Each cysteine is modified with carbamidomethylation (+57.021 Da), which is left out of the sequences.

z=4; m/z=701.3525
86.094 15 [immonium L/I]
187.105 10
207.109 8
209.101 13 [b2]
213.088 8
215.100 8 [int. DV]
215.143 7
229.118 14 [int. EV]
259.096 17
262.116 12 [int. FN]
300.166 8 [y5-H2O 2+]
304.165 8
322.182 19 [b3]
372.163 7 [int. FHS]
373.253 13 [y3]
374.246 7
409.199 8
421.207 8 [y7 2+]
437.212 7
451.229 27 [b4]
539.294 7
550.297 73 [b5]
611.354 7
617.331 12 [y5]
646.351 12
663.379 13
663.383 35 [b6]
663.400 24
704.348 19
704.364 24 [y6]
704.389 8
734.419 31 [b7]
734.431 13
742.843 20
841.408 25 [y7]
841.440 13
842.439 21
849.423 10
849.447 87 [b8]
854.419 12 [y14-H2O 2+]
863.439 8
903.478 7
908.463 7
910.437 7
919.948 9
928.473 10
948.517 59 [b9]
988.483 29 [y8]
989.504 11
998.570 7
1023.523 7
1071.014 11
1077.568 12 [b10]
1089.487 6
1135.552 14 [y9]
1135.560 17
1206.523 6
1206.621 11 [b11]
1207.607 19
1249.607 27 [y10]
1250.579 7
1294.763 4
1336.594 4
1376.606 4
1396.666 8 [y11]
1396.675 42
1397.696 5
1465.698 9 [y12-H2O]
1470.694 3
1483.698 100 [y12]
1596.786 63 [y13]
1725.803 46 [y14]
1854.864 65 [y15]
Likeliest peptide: HAIEVLADVEEISFNFFHSEDVVR
Confidence in the match: secure, 99%
Runners-up: none
Modified residues: none
Molecular formula: C127H188N32O40
Monoisotopic mass: 2801.3661 Da
Precursor error: +5.3 ppm
Share of listed intensity explained: 66%
Bonds covered: 19 of 23
Measured neutral mass: 2801.381 Da

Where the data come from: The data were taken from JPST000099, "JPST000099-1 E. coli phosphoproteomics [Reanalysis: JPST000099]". Organism of origin: Escherichia coli. The sample: extract: phosphopeptide enrichment. Digestion: trypsin. Measurements were performed with TripleTOF 5600 as the instrument.